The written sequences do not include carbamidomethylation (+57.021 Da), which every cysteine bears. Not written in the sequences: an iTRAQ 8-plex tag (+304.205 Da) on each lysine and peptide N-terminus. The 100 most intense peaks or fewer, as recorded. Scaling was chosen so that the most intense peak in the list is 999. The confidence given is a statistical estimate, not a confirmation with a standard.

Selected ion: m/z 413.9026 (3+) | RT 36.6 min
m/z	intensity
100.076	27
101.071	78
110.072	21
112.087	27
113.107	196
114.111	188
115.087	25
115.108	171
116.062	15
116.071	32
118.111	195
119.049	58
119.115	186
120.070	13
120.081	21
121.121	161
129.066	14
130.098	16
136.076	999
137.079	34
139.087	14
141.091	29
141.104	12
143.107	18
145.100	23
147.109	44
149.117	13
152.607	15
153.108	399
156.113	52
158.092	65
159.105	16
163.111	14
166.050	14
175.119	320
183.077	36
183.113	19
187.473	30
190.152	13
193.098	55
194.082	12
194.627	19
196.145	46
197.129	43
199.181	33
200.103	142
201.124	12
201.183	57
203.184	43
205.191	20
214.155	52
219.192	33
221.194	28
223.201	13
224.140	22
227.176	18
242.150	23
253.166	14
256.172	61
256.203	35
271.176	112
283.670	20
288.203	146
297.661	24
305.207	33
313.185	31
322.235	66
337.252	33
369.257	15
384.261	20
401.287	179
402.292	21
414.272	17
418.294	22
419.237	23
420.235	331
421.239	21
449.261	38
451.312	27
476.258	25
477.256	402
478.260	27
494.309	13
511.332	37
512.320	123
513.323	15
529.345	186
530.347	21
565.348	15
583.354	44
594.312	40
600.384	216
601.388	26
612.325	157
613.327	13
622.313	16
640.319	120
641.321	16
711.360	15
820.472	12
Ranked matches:
1) DGYAQILR: 99%
Molecular formula: C48[13C]7H90N15[15N]O16; Mass error: -5.3 ppm; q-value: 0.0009; Neutral mass: 1238.686 Da; Residues the ladder does not order: none
Annotated peaks:
  175.119 y1
  288.203 y2
  401.287 y3
  529.345 y4
  600.384 y5
  820.472 y7
  420.235 b1
  477.256 b2
  640.319 b3
  711.360 b4
  158.092 y1-NH3
  271.176 y2-NH3
  384.261 y3-NH3
  511.332 y4-H2O
  512.320 y4-NH3
  583.354 y5-NH3
  622.313 b3-H2O
  449.261 a2
  612.325 a3
  199.181 int IL-CO
  200.103 int AQ
  214.155 int QI-CO
  227.176 int IL
  242.150 int QI
  313.185 int AQI
  101.071 imm Q
  112.087 imm R-NH3
  136.076 imm Y
  113.107 tag reporter
  114.111 tag reporter
  115.108 tag reporter
  118.111 tag reporter
  119.115 tag reporter
  121.121 tag reporter
  137.079 imm Y M+1
  402.292 y3 M+1
  421.239 b1 M+1
  478.260 b2 M+1
  513.323 y4-NH3 M+1
  530.347 y4 M+1
  601.388 y5 M+1
  613.327 a3 M+1
  641.321 b3 M+1

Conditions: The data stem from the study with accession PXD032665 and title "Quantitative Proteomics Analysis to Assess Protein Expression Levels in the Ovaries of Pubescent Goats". Sample from Capra hircus. Conditions of this sample: strain: Anhui white goat; material: ovary; itraq mix: prepubertal and pubertal ovaries. Proteolytic enzyme: trypsin. Instrument | Q Exactive HF.